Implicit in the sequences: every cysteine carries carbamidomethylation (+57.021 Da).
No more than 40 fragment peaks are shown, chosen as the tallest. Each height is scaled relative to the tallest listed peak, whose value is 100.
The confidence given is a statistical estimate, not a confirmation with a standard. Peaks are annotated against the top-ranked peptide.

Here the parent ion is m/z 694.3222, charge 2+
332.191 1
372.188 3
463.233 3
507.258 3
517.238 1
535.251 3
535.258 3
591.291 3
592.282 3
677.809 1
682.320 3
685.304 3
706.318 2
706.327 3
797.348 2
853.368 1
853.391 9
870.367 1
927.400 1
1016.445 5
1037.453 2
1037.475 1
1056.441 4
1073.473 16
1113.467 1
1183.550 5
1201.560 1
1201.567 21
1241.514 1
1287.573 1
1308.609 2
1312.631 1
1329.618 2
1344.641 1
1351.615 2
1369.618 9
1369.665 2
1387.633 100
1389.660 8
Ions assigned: 332.19 is y3, 372.19 is b4, 463.23 is y4, 507.26 is a5, 517.24 is b5-H2O, 535.25 is b5, 591.29 is y5, 592.28 is y10-H2O++, 682.32 is b6, 706.32 is y6, 797.35 is b7, 853.39 is y7, 1016.45 is y8, 1056.44 is b9, 1073.47 is y9, 1113.47 is b10, 1183.55 is y10-H2O, 1201.57 is y10, 1387.63 is prec
Ranked matches:
- GEKGYFDQMGQK [99%]
Mods: none | Molecular formula: C60H90N16O20S | Error: +4.4 ppm | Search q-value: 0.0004 | Observed mass: 1386.630 Da | Peptide ends: one end was not made by the enzyme

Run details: The specimen is from Chryseobacterium nematophagum. Sample details: material: culture supernatant (secreted proteins); genotype: wild type; time: overnight culture; extract: TCA precipitation. Digestion enzyme: trypsin. Analysis was carried out on timsTOF HT.